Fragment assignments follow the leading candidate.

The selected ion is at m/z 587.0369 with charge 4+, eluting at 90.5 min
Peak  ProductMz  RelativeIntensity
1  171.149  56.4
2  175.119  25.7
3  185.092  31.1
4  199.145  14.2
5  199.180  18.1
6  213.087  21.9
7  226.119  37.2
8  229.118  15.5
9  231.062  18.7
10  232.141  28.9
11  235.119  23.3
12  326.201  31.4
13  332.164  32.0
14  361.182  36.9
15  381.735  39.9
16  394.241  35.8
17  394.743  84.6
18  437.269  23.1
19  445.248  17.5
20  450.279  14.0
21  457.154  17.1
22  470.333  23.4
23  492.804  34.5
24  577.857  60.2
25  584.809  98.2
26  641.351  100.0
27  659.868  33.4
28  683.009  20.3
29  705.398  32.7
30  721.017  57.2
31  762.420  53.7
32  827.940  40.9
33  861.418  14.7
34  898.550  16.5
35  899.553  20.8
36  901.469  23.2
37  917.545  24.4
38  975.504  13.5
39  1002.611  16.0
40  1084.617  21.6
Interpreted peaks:
175.119 y1
232.141 y2
361.182 y3
584.809 y9^2
641.351 y10^2
705.398 y11^2
762.420 y12^2
827.940 y13^2
901.469 y14^2
721.017 y17^3
185.092 b2
457.154 PDDE internal
Assignment: SPDDEFMNKLIYFLRDEGR
How sure: secure
Elemental formula: C104H157N27O33S
Share of listed intensity explained: 41%
Bonds covered: 10 of 18
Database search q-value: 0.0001
Stretches of unproven order: S1-P2, D3-E5, I11-D16

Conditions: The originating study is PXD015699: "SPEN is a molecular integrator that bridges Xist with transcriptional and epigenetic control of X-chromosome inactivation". Organism: Mus musculus. Recorded for this sample: material: nuclear extract; extract: GFP-trap immunoprecipitate. Protein cleavage by trypsin. Spectra from Q Exactive HF-X, fragmentation method HCD.